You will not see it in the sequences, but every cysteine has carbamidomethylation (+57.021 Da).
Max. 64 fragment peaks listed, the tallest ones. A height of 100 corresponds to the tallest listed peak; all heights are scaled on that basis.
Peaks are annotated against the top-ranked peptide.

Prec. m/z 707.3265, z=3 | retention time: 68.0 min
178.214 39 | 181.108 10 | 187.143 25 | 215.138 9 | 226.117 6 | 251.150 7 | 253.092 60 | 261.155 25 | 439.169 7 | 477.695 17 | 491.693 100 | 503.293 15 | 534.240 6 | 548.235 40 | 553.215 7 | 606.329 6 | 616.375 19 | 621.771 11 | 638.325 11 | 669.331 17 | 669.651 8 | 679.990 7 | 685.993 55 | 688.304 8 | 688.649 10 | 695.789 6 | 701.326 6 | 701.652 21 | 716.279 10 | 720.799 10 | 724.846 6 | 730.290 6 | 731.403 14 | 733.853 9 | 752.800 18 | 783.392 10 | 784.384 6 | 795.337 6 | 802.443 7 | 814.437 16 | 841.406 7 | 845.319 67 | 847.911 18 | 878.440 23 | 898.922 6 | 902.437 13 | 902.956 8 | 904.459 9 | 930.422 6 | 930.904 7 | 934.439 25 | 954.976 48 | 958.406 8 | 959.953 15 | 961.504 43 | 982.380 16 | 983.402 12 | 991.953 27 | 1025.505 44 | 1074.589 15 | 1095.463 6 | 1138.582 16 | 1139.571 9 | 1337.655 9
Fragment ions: y2 at 261.16, y3 at 503.29, y4 at 616.38, y5 at 731.40, y6 at 878.44, y7 at 1025.51, y8 at 1138.58, y9++ at 638.33, y11++ at 784.38, y12++ at 841.41, y13++ at 934.44, y14++ at 991.95, b2 at 253.09, b3 at 439.17, b4 at 553.22, b5 at 716.28, b6 at 845.32, b7 at 982.38, b7++ at 491.69, b8 at 1095.46, b8++ at 548.24, b9++ at 621.77, b11++ at 752.80, b13++ at 930.42, y6-CH4SO at 814.44, y7-CH4SO at 961.50, y8-CH4SO at 1074.59, y9-CH4SO++ at 606.33, y13-CH4SO++ at 902.44, y14-CH4SO++ at 959.95, precursor-CH4SO+++ at 685.99, precursor-H2O+++ at 701.33, precursor-NH3+++ at 701.65, internal HL at 251.15
Candidate sequences:
- HDWNYEHLFM(+15.99)DIK(+114.04)NK - 85%
- HDWNYEHLFM(+15.99)DIKNK(+114.04) - 15%
Positional isomers that this scan does not fully resolve.
Monoisotopic mass: 2118.9582 Da; Bonds covered: 13 of 14; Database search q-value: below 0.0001; From protein: E3 ubiquitin-protein ligase RNF213 (RNF213, Q63HN8); Protein positions: 4983-4997; Observed mass: 2118.958 Da

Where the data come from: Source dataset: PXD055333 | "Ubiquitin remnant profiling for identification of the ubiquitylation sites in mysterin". Sample organism: Homo sapiens. Digestion: trypsin. The peptide ions were fragmented by HCD; the mass spectrometer was Orbitrap Fusion Lumos.